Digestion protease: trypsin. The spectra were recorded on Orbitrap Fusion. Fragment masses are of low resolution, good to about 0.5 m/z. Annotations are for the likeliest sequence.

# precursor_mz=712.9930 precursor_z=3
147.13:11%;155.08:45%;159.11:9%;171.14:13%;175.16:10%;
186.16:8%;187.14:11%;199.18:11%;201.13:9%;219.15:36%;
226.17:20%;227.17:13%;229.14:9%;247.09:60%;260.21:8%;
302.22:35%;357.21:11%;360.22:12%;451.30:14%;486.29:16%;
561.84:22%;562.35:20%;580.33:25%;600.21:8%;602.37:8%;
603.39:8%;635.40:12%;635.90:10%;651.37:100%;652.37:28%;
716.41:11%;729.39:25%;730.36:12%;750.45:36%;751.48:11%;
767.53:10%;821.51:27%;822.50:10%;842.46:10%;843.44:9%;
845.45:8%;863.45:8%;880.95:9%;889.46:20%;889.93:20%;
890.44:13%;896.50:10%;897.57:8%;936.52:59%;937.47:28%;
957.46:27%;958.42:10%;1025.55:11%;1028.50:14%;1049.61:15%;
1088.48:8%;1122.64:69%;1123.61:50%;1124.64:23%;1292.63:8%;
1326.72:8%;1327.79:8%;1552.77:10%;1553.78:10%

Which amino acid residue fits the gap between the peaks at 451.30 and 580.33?
The difference is 129.03, which corresponds to glutamate (E), residue mass 129.04.

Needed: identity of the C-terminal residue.
Arginine (R)

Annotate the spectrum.
651.37 -> y5+, 247.09 -> b2+, 936.52 -> y8+, 750.45 -> y6+, 219.15 -> a2+, 652.37 -> y5+ isotope, 937.47 -> y8+ isotope, 821.51 -> y7+, 580.33 -> y4+, 226.17 -> y3++, 562.35 -> y4-H2O+, 889.46 -> y15++, 1049.61 -> y9+, 451.30 -> y3+, 360.22 -> b3+, 751.48 -> y6+ isotope, 716.41 -> b6+, 175.16 -> y1+, 1552.77 -> y13+, 822.50 -> y7+ isotope, 1553.78 -> y13+ isotope, 229.14 -> b2-H2O+, 1088.48 -> b9+, 845.45 -> b7+, 1292.63 -> y11+

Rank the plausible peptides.
1) DMIPQMENELDAVAEFER: very high